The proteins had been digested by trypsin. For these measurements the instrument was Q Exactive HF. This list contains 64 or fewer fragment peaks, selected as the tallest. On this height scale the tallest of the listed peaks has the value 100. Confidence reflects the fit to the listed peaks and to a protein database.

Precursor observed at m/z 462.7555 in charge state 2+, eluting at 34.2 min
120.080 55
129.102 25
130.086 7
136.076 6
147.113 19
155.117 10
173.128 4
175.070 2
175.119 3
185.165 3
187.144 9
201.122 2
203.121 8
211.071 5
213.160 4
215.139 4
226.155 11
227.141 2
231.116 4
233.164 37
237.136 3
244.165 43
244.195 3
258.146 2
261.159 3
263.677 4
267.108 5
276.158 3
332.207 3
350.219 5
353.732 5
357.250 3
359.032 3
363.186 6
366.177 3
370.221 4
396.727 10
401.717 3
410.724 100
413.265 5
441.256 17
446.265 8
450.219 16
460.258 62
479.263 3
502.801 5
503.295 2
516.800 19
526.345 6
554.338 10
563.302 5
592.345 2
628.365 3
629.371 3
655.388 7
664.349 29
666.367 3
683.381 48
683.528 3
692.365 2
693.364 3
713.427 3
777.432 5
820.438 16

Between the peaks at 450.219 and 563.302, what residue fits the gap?
Spacing 113.083 -> leucine or isoleucine (L/I), residue mass 113.084.

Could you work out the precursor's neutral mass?
923.496 Da, i.e. (m/z − 1.00728) × 2.

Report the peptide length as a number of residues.
Length: 8 residues.

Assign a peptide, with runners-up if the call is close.
FITISSEK
Confidence: near certain

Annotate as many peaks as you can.
120.080 [Imm-F], 129.102 [y1-H2O], 130.086 [y1-NH3], 147.113 [y1], 233.164 [a2], 258.146 [y2-H2O], 261.159 [b2], 276.158 [y2], 363.186 [y3], 450.219 [y4], 563.302 [y5], 664.349 [y6], 777.432 [y7]

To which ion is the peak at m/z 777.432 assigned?
The m/z 777.432 peak is y7, meaning the last 7 residues (ITISSEK), charge 1+.